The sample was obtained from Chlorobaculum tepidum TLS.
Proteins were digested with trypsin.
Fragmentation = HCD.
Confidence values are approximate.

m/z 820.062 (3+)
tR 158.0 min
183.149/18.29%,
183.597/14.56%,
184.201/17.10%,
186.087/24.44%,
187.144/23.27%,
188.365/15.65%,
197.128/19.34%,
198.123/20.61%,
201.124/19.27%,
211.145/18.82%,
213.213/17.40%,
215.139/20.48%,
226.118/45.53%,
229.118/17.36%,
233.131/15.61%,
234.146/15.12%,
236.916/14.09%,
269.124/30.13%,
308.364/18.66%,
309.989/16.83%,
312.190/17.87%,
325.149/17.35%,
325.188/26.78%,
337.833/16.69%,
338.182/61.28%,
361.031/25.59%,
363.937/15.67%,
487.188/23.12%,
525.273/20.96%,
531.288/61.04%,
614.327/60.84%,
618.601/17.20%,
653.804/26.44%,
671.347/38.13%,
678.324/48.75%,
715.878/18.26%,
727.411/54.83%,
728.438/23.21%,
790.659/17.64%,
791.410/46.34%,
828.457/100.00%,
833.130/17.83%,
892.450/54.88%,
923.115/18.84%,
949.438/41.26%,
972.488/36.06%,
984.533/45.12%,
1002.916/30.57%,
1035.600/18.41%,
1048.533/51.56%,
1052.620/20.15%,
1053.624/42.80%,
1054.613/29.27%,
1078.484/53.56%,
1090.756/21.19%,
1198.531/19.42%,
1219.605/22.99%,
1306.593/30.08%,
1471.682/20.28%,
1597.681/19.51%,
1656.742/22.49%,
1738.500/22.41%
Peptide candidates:
#1 ISHLGYYDELDM(ox)LTLM(ox)GGLER: 0.99
Mods: oxidation on M12 and oxidation on M16
Elemental formula: C107H168N26O36S2
Monoisotopic mass: 2457.1556 Da
Intensity explained: 39%
Backbone bonds with an ion: 10 of 20
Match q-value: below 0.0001
Source protein: Aminotransferase, class V (CT0070, Q8KG98)
Protein's organism: Chlorobaculum tepidum
Observed mass: 2457.164 Da
Peak annotations: {"531.288": "y5", "678.324": "y6", "791.410": "y7", "892.450": "y8", "201.124": "b2", "338.182": "b3", "671.347": "b6", "949.438": "b8", "1078.484": "b9", "1306.593": "b11", "653.804": "b11^2+", "614.327": "y6-CH4SO", "727.411": "y7-CH4SO", "828.457": "y8-CH4SO"}